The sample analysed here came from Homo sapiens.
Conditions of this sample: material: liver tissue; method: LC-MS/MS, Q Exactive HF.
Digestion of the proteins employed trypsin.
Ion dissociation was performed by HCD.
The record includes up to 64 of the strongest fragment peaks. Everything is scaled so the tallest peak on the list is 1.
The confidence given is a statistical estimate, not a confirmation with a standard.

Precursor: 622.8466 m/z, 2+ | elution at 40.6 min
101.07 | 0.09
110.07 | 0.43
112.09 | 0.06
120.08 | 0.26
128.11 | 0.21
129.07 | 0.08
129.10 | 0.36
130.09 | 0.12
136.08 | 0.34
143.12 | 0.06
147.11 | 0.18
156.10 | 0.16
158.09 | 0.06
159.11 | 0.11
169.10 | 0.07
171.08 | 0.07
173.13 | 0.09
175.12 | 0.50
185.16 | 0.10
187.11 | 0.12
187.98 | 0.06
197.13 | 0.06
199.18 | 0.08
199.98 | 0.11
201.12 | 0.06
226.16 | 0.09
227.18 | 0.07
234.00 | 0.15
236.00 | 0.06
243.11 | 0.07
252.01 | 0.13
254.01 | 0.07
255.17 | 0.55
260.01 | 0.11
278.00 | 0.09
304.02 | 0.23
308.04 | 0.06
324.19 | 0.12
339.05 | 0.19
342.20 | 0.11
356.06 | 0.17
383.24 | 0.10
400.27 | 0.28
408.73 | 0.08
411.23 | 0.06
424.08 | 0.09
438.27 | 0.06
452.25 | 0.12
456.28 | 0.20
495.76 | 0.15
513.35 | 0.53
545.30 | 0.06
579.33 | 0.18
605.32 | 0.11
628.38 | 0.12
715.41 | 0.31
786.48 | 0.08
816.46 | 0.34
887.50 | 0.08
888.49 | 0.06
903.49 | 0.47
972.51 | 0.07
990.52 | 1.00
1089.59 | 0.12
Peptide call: [Acetyl]-LVSSTSDLPKR, secure
Elemental formula: C53H93N15O19 | Calculated monoisotopic mass: 1243.6772 Da | Precursor mass error: +1.1 ppm | Protein match: Hydroxymethylglutaryl-CoA synthase, mitochondrial (HMGCS2, P54868) | Organism: Homo sapiens | Precursor neutral mass: 1243.679 Da | Order not shown by the fragments: P9-K10
Matched peaks: 112.09: R-NH3 immonium; 128.11: a1; 156.10: b1; 158.09: y1-NH3; 159.11: internal VS-CO; 169.10: internal VS-H2O; 175.12: y1; 187.11: internal VS; 226.16: internal PK; 227.18: a2; 255.17: b2; 324.19: b3-H2O; 342.20: b3; 383.24: y3-NH3; 400.27: y3; 408.73: y7(2+); 411.23: b4-H2O; 452.25: y8(2+); 495.76: y9(2+); 513.35: y4; 545.30: y10(2+); 628.38: y5; 715.41: y6; 816.46: y7; 903.49: y8; 972.51: y9-H2O; 990.52: y9; 1089.59: y10